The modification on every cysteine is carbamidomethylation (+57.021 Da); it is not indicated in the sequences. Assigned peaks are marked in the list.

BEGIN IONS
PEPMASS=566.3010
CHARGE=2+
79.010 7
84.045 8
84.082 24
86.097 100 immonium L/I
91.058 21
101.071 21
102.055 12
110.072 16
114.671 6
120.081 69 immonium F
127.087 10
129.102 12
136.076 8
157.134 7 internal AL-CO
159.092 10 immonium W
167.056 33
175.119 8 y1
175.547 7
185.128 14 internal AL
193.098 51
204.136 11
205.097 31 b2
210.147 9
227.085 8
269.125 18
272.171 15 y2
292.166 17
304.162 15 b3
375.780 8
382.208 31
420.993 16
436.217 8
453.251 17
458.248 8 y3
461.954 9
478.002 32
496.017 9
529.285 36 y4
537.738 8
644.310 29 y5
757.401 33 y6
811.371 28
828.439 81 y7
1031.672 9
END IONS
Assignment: FGVALDAWPR 99%
Explained intensity: 49%; From protein: Maleylacetoacetate isomerase (maiA, P57109); Protein positions: 175-184; Taxon: Pseudomonas aeruginosa; Stretches of unproven order: F1-G2

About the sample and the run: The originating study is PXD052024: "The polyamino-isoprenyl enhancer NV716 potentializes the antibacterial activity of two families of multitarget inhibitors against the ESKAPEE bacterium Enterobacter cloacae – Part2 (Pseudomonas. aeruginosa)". Species of origin: Pseudomonas aeruginosa BWHPSA046. Target proteins of the cyclophostin/cyclipostin analog inhibitor probe CyC32yne were captured from a total lysate of Pseudomonas aeruginosa PAO1 by click-chemistry activity-based protein profiling. Probe-treated lysate was compared with a DMSO control lysate by label-free proteomics. The sample: strain: PAO1; material: total cell lysate; extract: streptavidin enrichment of desthiobiotin-clicked proteins. Peptides were produced with trypsin as the protease. The instrument used was Q Exactive Plus. The software merged each recognised isotope cluster into one peak at charge 1.